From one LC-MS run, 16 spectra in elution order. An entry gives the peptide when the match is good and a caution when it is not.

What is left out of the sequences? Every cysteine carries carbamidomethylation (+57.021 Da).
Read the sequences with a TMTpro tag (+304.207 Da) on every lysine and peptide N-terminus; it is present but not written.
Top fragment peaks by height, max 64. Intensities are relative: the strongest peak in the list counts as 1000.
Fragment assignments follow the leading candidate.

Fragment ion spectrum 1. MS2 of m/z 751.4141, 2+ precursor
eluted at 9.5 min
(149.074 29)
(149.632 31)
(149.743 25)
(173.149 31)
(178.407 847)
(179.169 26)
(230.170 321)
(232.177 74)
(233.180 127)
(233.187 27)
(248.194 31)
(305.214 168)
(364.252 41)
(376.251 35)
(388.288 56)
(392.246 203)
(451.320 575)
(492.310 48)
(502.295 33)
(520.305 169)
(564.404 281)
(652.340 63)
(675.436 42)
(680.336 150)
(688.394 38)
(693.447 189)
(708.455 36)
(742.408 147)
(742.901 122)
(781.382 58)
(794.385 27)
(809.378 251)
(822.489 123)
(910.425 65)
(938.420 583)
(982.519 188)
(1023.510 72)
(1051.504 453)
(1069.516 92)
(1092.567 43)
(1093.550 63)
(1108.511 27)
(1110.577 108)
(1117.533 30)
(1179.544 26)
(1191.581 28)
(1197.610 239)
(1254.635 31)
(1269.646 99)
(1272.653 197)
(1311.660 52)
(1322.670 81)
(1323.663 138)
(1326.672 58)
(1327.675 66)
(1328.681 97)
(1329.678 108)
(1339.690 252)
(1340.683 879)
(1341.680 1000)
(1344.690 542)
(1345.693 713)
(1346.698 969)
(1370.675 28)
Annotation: 451.320 (y1+), 564.404 (y2+), 693.447 (y3+), 822.489 (y4+), 982.519 (y5+), 1110.577 (y6+), 392.246 (b1+), 520.305 (b2+), 680.336 (b3+), 809.378 (b4+), 938.420 (b5+), 1051.504 (b6+), 675.436 (y3-H2O+), 1092.567 (y6-H2O+), 1093.550 (y6-NH3+), 502.295 (b2-H2O+), 364.252 (a1+), 492.310 (a2+), 652.340 (a3+), 781.382 (a4+), 910.425 (a5+), 1023.510 (a6+), 742.408 (precursor-H2O++), 742.901 (precursor-NH3++), 305.214 (whole tag)
Call: SQCEELK
Reliability: secure, 99%
Modified residues: only the fixed ones
Chemical formula: C51[13C]14H110N12[15N]4O21S
Neutral mass: 1500.814 Da

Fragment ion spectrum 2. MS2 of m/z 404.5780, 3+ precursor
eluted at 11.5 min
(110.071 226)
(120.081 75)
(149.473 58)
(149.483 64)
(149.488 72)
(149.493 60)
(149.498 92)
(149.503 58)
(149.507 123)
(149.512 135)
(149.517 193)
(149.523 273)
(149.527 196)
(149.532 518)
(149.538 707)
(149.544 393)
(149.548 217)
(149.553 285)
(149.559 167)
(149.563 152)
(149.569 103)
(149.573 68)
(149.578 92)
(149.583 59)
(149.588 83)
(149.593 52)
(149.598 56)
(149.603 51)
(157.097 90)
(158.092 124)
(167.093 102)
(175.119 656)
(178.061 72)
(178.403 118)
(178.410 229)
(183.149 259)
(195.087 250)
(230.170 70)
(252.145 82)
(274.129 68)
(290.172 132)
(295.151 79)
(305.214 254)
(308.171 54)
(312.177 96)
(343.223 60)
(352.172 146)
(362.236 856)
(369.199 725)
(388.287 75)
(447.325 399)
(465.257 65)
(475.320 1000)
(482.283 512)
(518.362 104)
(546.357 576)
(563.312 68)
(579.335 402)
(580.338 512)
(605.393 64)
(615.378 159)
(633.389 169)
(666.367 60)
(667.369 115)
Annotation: 175.119 (y1+), 312.177 (y2+), 369.199 (y3+), 482.283 (y4+), 579.335 (y5+), 290.172 (y5++), 666.367 (y6+), 362.236 (b1+), 475.320 (b2+), 546.357 (b3+), 633.389 (b4+), 158.092 (y1-NH3+), 295.151 (y2-NH3+), 352.172 (y3-NH3+), 465.257 (y4-NH3+), 615.378 (b4-H2O+), 447.325 (a2+), 518.362 (a3+), 605.393 (a4+), 167.093 (internal GH-CO), 195.087 (internal GH), 308.171 (internal LGH), 110.071 (Imm-H), 305.214 (whole tag)
Call: GLASPLGHR
Reliability: secure, 99%
Modified residues: only the fixed ones
Chemical formula: C47[13C]7H91N15[15N]2O14
Neutral mass: 1210.712 Da

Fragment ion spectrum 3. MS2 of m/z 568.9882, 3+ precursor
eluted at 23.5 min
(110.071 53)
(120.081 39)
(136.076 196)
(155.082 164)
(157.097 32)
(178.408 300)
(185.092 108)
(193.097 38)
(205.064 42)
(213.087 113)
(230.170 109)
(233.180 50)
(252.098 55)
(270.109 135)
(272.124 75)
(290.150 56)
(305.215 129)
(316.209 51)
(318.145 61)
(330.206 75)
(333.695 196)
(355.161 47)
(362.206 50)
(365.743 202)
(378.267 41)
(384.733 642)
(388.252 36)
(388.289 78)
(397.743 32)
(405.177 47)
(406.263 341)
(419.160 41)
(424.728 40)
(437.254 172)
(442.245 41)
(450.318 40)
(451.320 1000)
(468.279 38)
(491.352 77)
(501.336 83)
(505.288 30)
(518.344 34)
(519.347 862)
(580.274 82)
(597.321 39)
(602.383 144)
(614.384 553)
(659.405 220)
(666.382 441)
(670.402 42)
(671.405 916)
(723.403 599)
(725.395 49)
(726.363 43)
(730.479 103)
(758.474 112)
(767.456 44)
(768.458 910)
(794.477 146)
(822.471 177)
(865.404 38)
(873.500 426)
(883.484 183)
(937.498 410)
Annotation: 451.320 (y1+), 614.384 (y2+), 671.405 (y3+), 768.458 (y4+), 384.733 (y4++), 883.484 (y5+), 442.245 (y5++), 406.263 (b1+), 519.347 (b2+), 666.382 (b3+), 723.403 (b4+), 822.471 (b5+), 937.498 (b6+), 501.336 (b2-H2O+), 602.383 (b3-CH4SO+), 659.405 (b4-CH4SO+), 758.474 (b5-CH4SO+), 873.500 (b6-CH4SO+), 378.267 (a1+), 491.352 (a2+), 794.477 (a5+), 155.082 (internal PG), 157.097 (internal GV), 185.092 (internal DP-CO), 205.064 (internal M[+15.9949]G), 213.087 (internal DP), 270.109 (internal DPG), 272.124 (internal GVD), 318.145 (internal PGY), 419.160 (internal M[+15.9949]GVD), 136.076 (Imm-Y), 305.215 (whole tag)
Call: TLM[+15.9949]GVDPGYK
Reliability: secure, 99%
Modified residues: oxidation on M3
Chemical formula: C64[13C]14H127N13[15N]4O22S
Neutral mass: 1703.943 Da

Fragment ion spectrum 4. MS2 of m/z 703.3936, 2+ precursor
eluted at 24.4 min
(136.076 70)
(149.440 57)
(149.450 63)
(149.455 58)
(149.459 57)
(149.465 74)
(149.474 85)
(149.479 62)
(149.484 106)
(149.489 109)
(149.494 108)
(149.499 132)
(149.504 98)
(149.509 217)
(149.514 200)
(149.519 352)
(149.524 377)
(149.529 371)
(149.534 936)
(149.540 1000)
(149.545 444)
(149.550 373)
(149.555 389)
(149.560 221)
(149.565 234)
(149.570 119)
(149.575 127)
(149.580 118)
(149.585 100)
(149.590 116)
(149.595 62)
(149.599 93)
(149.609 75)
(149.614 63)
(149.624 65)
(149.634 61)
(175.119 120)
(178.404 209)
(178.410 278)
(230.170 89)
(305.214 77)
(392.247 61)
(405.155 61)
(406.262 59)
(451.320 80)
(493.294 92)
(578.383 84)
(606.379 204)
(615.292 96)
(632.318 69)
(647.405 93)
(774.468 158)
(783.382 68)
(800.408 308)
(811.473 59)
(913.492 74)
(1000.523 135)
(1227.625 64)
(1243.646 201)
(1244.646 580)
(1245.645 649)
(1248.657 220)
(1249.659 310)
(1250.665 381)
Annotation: 175.119 (y1+), 632.318 (y5+), 800.408 (y7+), 913.492 (y8+), 1000.523 (y9+), 406.262 (b1+), 493.294 (b2+), 606.379 (b3+), 774.468 (b5+), 405.155 (y3-NH3+), 615.292 (y5-NH3+), 783.382 (y7-NH3+), 578.383 (a3+), 305.214 (whole tag)
Call: TSLPAPLSCR
Reliability: probable, 90%
Modified residues: only the fixed ones
Chemical formula: C54[13C]7H105N15[15N]2O18S
Neutral mass: 1404.773 Da

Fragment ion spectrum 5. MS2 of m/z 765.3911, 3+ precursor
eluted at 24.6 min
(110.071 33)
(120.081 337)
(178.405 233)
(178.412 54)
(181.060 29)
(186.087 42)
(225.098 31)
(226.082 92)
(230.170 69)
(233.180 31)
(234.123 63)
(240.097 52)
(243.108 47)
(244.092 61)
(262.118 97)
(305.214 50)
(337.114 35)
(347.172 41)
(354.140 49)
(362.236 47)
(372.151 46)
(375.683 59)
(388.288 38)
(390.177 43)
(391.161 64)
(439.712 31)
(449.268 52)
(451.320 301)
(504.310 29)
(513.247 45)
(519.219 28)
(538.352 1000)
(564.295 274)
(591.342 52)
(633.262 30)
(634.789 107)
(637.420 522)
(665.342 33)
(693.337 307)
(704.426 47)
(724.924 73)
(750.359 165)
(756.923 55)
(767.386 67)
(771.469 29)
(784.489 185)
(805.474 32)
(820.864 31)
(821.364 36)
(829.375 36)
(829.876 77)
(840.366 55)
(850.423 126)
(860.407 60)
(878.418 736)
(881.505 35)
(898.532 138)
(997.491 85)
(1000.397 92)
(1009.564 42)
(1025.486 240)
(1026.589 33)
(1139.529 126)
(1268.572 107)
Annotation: 451.320 (y1+), 538.352 (y2+), 637.420 (y3+), 784.489 (y4+), 898.532 (y5+), 1026.589 (y6+), 362.236 (b1+), 449.268 (b2+), 564.295 (b3+), 693.337 (b4+), 750.359 (b5+), 878.418 (b6+), 1025.486 (b7+), 1139.529 (b8+), 1268.572 (b9+), 881.505 (y5-NH3+), 1009.564 (y6-NH3+), 860.407 (b6-H2O+), 665.342 (a4+), 850.423 (a6+), 997.491 (a7+), 186.087 (internal GQ), 226.082 (internal NE-H2O), 234.123 (internal FN-CO), 243.108 (internal QN), 244.092 (internal NE), 262.118 (internal FN), 354.140 (internal NEQ-H2O), 372.151 (internal NEQ), 390.177 (internal QFN), 391.161 (internal FNE), 519.219 (internal QFNE), 120.081 (Imm-F), 305.214 (whole tag)
Call: GSDEGQFNEQNFVSK
Reliability: secure, 99%
Modified residues: only the fixed ones
Chemical formula: C87[13C]14H154N22[15N]4O34
Neutral mass: 2293.151 Da

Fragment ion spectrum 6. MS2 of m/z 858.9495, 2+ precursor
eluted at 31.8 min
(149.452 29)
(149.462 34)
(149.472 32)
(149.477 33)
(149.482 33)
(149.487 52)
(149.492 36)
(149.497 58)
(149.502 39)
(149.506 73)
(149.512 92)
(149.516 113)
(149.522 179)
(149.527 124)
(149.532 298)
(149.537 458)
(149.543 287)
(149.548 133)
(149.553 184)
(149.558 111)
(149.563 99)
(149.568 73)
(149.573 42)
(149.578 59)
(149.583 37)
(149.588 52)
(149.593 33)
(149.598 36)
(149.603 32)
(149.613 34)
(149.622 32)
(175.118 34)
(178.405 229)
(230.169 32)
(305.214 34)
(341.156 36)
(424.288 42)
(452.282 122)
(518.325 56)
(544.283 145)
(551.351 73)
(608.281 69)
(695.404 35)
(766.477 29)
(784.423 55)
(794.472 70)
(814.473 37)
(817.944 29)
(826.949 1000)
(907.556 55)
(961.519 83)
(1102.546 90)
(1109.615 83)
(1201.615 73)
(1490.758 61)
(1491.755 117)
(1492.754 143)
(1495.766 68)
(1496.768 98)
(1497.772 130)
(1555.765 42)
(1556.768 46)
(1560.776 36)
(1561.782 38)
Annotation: 175.118 (y1+), 608.281 (y5+), 452.282 (b1+), 551.351 (b2+), 695.404 (b4+), 794.472 (b5+), 907.556 (b6+), 1109.615 (b8+), 544.283 (y5-CH4SO+), 1102.546 (y11-CH4SO+), 1201.615 (y12-CH4SO+), 424.288 (a1+), 766.477 (a5+), 826.949 (precursor-CH4SO++), 305.214 (whole tag)
Call: FVSGVLSDQM[+15.9949]SAR
Reliability: probable, 90%
Modified residues: oxidation on M10
Chemical formula: C67[13C]7H122N18[15N]2O24S
Neutral mass: 1715.884 Da

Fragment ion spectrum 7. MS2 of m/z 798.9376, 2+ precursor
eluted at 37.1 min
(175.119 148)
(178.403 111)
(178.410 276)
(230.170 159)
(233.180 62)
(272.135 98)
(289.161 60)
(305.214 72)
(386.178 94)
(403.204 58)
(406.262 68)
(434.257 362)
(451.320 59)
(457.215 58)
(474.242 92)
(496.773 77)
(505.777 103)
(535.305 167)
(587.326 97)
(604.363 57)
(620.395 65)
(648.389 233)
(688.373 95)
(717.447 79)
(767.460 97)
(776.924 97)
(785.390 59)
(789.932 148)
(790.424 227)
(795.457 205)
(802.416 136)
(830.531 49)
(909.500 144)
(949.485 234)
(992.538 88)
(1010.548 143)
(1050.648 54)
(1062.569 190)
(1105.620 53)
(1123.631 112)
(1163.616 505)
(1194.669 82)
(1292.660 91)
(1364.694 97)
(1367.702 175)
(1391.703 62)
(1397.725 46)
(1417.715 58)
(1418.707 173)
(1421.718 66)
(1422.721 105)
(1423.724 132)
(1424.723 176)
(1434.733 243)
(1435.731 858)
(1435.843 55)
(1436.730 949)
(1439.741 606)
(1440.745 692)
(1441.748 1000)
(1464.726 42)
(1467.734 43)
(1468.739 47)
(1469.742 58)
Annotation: 175.119 (y1+), 289.161 (y2+), 403.204 (y3+), 474.242 (y4+), 587.326 (y5+), 688.373 (y6+), 802.416 (y7+), 949.485 (y8+), 1062.569 (y9+), 1163.616 (y10+), 434.257 (b1+), 535.305 (b2+), 648.389 (b3+), 795.457 (b4+), 909.500 (b5+), 1010.548 (b6+), 1123.631 (b7+), 1194.669 (b8+), 272.135 (y2-NH3+), 386.178 (y3-NH3+), 457.215 (y4-NH3+), 785.390 (y7-NH3+), 992.538 (b6-H2O+), 1105.620 (b7-H2O+), 406.262 (a1+), 620.395 (a3+), 767.460 (a4+), 789.932 (precursor-H2O++), 790.424 (precursor-NH3++), 305.214 (whole tag)
Call: ETLFNTLANNR
Reliability: secure, 99%
Modified residues: only the fixed ones
Chemical formula: C63[13C]7H114N18[15N]2O22
Neutral mass: 1595.861 Da

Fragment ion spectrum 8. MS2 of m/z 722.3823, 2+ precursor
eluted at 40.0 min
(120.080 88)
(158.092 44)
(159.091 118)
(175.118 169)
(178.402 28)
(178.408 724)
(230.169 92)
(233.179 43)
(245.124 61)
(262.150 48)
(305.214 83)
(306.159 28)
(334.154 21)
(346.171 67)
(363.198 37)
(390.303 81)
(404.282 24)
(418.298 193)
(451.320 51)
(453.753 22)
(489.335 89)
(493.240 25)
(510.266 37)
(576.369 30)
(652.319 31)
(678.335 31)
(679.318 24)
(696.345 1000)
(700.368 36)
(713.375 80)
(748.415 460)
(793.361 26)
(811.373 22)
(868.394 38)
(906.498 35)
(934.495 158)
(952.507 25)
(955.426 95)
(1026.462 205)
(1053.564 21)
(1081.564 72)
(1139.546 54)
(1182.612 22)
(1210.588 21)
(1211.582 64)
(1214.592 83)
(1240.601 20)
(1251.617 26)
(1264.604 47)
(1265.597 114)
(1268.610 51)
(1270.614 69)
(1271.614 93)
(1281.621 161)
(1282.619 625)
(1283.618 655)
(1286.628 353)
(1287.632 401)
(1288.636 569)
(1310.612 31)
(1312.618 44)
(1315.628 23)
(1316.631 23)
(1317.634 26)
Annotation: 175.118 (y1+), 262.150 (y2+), 363.198 (y3+), 510.266 (y4+), 696.345 (y5+), 811.373 (y6+), 868.394 (y7+), 955.426 (y8+), 1026.462 (y9+), 418.298 (b1+), 489.335 (b2+), 576.369 (b3+), 748.415 (b5+), 934.495 (b6+), 1081.564 (b7+), 1182.612 (b8+), 158.092 (y1-NH3+), 245.124 (y2-NH3+), 346.171 (y3-NH3+), 493.240 (y4-NH3+), 678.335 (y5-H2O+), 679.318 (y5-NH3+), 793.361 (y6-H2O+), 390.303 (a1+), 906.498 (a6+), 1053.564 (a7+), 713.375 (precursor-H2O++), 306.159 (internal WF-CO), 334.154 (internal WF), 120.080 (Imm-F), 159.091 (Imm-W), 305.214 (whole tag)
Call: LASGDWFTSR
Reliability: secure, 99%
Modified residues: only the fixed ones
Chemical formula: C59[13C]7H99N15[15N]2O19
Neutral mass: 1442.750 Da

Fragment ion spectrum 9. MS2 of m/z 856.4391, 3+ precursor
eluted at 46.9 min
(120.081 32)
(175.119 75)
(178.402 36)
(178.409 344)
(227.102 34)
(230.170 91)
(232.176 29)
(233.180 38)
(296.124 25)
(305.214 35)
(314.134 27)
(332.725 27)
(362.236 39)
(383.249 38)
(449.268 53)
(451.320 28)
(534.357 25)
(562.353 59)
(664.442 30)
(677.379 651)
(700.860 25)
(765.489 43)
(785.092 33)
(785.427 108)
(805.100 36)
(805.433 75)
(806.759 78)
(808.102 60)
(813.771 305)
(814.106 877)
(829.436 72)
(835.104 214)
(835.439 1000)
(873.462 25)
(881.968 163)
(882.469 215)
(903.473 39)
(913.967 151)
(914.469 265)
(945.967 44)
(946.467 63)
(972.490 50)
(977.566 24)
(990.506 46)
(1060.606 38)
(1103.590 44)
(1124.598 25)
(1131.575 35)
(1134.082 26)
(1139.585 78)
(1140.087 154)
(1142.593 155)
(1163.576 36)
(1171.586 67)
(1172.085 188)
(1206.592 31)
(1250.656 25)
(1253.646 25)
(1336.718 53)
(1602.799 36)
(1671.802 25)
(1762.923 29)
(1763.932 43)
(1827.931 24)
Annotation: 175.119 (y1+), 664.442 (y3+), 332.725 (y3++), 765.489 (y4+), 383.249 (y4++), 945.967 (y13++), 362.236 (b1+), 449.268 (b2+), 562.353 (b3+), 677.379 (b4+), 903.473 (b6+), 990.506 (b7+), 1103.590 (b8+), 1250.656 (b9+), 977.566 (y6-CH4SO+), 1124.598 (y7-CH4SO+), 1171.586 (y7-NH3+), 1253.646 (y8-CH4SO+), 913.967 (y13-CH4SO++), 972.490 (b7-H2O+), 534.357 (a3+), 835.104 (precursor-CH4SO+++), 296.124 (internal PES-H2O), 314.134 (internal PES), 120.081 (Imm-F), 305.214 (whole tag), 914.469 (y13-CH4SO++ iso1), 946.467 (y13++ iso1)
Call: GSLDPESIFEM[+15.9949]M[+15.9949]ETGKR
Reliability: secure, 99%
Modified residues: oxidation on M11 and oxidation on M12
Chemical formula: C97[13C]14H181N23[15N]4O37S2
Neutral mass: 2566.295 Da

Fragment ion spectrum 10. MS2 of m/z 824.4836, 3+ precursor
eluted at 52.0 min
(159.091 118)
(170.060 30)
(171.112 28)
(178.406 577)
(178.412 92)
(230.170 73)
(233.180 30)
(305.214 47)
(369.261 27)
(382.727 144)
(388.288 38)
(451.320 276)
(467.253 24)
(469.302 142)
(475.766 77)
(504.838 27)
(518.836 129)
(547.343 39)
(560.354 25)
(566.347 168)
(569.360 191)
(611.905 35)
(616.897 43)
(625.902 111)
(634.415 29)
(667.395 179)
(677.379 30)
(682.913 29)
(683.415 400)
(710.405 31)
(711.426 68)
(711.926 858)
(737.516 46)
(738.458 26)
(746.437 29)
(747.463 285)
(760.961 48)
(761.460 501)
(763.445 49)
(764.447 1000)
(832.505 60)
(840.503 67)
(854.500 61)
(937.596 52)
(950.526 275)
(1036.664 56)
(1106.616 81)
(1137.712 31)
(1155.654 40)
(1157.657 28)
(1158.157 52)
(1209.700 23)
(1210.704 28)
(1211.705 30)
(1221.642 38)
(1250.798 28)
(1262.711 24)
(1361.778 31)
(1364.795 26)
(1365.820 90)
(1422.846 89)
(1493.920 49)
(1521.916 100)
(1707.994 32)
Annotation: 451.320 (y1+), 566.347 (y2+), 667.395 (y3+), 764.447 (y4+), 382.727 (y4++), 950.526 (y5+), 475.766 (y5++), 1106.616 (y7+), 1221.642 (y8+), 737.516 (b1+), 369.261 (b1++), 937.596 (b3+), 469.302 (b3++), 1036.664 (b4+), 518.836 (b4++), 1137.712 (b5+), 569.360 (b5++), 1250.798 (b6+), 625.902 (b6++), 1365.820 (b7+), 683.415 (b7++), 1422.846 (b8+), 711.926 (b8++), 1521.916 (b9+), 761.460 (b9++), 1707.994 (b10+), 854.500 (b10++), 746.437 (y4-H2O+), 467.253 (y5-NH3++), 560.354 (b5-H2O++), 616.897 (b6-H2O++), 1493.920 (a9+), 159.091 (Imm-W), 305.214 (whole tag)
Call: KAEVTLDGVWPTDK
Reliability: secure, 99%
Modified residues: only the fixed ones
Chemical formula: C94[13C]21H186N20[15N]6O32
Neutral mass: 2470.429 Da

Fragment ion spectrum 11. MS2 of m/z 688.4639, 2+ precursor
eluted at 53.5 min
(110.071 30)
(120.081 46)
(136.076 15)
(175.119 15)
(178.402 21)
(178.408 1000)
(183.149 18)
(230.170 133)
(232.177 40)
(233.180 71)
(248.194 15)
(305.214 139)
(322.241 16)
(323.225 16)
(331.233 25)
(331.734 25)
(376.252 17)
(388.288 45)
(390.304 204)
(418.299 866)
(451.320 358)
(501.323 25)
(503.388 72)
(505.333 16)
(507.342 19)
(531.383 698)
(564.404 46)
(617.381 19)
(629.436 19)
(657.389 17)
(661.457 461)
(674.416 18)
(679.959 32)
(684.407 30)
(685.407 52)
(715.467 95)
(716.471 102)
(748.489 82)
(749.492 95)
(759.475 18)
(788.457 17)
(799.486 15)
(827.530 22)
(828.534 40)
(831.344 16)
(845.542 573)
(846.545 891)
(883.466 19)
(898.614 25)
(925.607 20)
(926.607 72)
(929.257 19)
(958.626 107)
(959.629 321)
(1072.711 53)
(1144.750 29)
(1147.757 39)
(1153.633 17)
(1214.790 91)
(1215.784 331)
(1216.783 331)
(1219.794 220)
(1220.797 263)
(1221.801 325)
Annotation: 451.320 (y1+), 564.404 (y2+), 661.457 (y3+), 748.489 (y4+), 845.542 (y5+), 958.626 (y6+), 418.299 (b1+), 531.383 (b2+), 715.467 (b4+), 925.607 (b6+), 827.530 (y5-H2O+), 390.304 (a1+), 503.388 (a2+), 305.214 (whole tag)
Call: LLPSPLK
Reliability: secure, 99%
Modified residues: only the fixed ones
Chemical formula: C53[13C]14H116N10[15N]4O15
Neutral mass: 1374.913 Da

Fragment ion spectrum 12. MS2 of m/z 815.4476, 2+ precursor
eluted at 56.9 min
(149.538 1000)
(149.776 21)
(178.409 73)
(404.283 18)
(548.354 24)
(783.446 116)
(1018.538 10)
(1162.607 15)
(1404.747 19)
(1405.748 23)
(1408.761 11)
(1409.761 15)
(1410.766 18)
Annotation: 548.354 (y4+), 404.283 (b1+), 1162.607 (y10-CH4SO+), 1018.538 (b7-CH4SO+), 783.446 (precursor-CH4SO++)
Call: VISESM[+15.9949]DILFR
Reliability: uncertain, 60%
Neutral mass: 1628.881 Da

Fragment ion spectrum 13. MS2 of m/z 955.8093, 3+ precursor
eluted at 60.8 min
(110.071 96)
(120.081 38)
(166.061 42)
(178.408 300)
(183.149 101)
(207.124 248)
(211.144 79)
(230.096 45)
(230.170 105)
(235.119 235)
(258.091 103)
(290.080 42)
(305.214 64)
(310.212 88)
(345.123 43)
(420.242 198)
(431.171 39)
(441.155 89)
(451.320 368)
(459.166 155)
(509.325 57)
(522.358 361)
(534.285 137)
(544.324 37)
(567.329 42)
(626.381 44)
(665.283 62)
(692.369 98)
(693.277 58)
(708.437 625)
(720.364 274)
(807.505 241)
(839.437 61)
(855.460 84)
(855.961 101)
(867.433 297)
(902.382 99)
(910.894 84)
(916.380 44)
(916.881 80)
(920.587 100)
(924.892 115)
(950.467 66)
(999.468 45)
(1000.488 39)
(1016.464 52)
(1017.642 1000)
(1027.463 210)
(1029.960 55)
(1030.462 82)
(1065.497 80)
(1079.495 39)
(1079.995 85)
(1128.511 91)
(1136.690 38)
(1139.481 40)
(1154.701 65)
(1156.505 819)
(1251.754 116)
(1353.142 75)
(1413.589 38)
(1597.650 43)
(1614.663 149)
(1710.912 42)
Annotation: 451.320 (y1+), 522.358 (y2+), 708.437 (y3+), 807.505 (y4+), 920.587 (y5+), 1017.642 (y6+), 509.325 (y6++), 1154.701 (y7+), 1251.754 (y8+), 626.381 (y8++), 855.460 (y12++), 420.242 (b1+), 534.285 (b2+), 720.364 (b3+), 867.433 (b4+), 1027.463 (b5+), 1156.505 (b6+), 1413.589 (b8+), 1614.663 (b10+), 924.892 (b12++), 1029.960 (b14++), 1079.495 (b15++), 1139.481 (b6-NH3+), 1597.650 (b10-NH3+), 916.380 (b12-NH3++), 692.369 (a3+), 839.437 (a4+), 999.468 (a5+), 1128.511 (a6+), 183.149 (internal PL-CO), 207.124 (internal PH-CO), 211.144 (internal PL), 230.096 (internal PC-CO), 235.119 (internal PH), 258.091 (internal PC), 290.080 (internal CE), 310.212 (internal PLV), 345.123 (internal PCS), 459.166 (internal PCSN), 544.324 (internal PHPLV), 567.329 (internal PLVWA), 693.277 (internal PCSNPH), 110.071 (Imm-H), 120.081 (Imm-F), 305.214 (whole tag), 855.961 (y12++ iso1), 916.881 (b12-NH3++ iso1), 1030.462 (b14++ iso1), 1079.995 (b15++ iso1)
Call: DNWFCEPCSNPHPLVWAK
Reliability: secure, 99%
Modified residues: only the fixed ones
Chemical formula: C118[13C]14H191N29[15N]4O34S2
Neutral mass: 2864.406 Da

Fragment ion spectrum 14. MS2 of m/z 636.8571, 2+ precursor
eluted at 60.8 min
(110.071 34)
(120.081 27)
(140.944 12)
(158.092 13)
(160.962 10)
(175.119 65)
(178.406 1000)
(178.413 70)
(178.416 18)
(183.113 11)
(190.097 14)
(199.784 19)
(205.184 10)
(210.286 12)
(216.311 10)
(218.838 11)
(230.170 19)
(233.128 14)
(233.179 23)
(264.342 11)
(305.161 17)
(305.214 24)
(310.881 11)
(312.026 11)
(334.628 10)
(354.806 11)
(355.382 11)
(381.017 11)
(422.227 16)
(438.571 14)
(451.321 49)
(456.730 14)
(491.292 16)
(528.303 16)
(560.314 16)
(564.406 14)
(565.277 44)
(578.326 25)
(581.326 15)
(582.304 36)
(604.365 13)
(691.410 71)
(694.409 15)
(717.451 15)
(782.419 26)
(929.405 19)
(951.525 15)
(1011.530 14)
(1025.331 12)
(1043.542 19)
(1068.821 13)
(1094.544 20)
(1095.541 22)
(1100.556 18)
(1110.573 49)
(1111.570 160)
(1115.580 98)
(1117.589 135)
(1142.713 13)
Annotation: 175.119 (y1+), 582.304 (y4+), 782.419 (y6+), 491.292 (b1+), 578.326 (b2+), 691.410 (b3+), 951.525 (b5+), 158.092 (y1-NH3+), 305.161 (y2-NH3+), 565.277 (y4-NH3+), 560.314 (b2-H2O+), 120.081 (Imm-F), 305.214 (whole tag)
Call: WSLPYFR
Reliability: probable, 90%
Modified residues: only the fixed ones
Chemical formula: C57[13C]7H90N12[15N]2O13
Neutral mass: 1271.700 Da

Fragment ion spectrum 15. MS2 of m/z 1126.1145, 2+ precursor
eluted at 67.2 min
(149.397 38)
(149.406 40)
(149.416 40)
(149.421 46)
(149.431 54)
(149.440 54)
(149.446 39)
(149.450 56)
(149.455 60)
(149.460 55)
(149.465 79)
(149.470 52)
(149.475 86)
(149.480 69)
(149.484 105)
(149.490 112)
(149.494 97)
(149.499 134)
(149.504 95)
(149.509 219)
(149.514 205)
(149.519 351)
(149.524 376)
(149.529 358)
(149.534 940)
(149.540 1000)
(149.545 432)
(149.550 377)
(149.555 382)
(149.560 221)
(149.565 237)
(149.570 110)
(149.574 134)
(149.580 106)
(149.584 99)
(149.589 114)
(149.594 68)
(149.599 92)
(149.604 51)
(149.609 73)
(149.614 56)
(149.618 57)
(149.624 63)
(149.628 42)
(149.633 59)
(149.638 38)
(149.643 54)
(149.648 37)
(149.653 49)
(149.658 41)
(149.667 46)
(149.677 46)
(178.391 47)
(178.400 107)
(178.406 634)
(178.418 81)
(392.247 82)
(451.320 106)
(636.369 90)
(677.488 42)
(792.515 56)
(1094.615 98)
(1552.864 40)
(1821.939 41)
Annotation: 451.320 (y1+), 677.488 (y3+), 792.515 (y4+), 392.247 (b1+), 636.369 (b3+)
Call: SPFPM[+15.9949]YSETVDLIK
Reliability: probable, 90%
Modified residues: oxidation on M5
Chemical formula: C91[13C]14H165N17[15N]4O30S
Neutral mass: 2250.214 Da

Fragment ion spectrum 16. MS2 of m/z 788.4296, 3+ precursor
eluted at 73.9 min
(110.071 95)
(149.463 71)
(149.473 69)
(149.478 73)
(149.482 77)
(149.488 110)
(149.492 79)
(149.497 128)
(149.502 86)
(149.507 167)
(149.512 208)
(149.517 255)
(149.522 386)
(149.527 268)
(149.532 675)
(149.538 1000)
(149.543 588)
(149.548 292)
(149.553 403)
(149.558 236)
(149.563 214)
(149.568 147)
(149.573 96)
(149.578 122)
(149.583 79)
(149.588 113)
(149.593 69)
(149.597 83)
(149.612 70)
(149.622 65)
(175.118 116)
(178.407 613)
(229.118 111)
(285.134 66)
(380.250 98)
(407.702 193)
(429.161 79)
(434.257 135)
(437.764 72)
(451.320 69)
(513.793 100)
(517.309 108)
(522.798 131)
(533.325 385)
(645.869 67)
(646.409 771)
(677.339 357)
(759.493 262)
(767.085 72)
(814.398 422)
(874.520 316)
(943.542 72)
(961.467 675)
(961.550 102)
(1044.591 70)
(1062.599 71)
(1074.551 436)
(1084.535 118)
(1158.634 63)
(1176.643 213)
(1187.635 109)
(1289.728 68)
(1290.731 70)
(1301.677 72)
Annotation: 175.118 (y1+), 517.309 (y5+), 677.339 (y6+), 814.398 (y7+), 407.702 (y7++), 961.467 (y8+), 1074.551 (y9+), 1187.635 (y10+), 1301.677 (y11+), 434.257 (b1+), 533.325 (b2+), 646.409 (b3+), 759.493 (b4+), 874.520 (b5+), 961.550 (b6+), 1062.599 (b7+), 1176.643 (b8+), 1289.728 (b9+), 943.542 (b6-H2O+), 1044.591 (b7-H2O+), 1158.634 (b8-H2O+), 110.071 (Imm-H), 1290.731 (b9+ iso1)
Call: EVIIDSTNIIFHCAATVR
Reliability: secure, 99%
Modified residues: only the fixed ones
Chemical formula: C98[13C]7H172N26[15N]2O31S
Neutral mass: 2362.267 Da

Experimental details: The biological material was derived from Homo sapiens. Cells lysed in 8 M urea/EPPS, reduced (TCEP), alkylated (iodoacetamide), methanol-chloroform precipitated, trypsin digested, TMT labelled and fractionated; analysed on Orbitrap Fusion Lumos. Enzyme: trypsin. Fragment spectra were generated by HCD and measured on Orbitrap Fusion Lumos.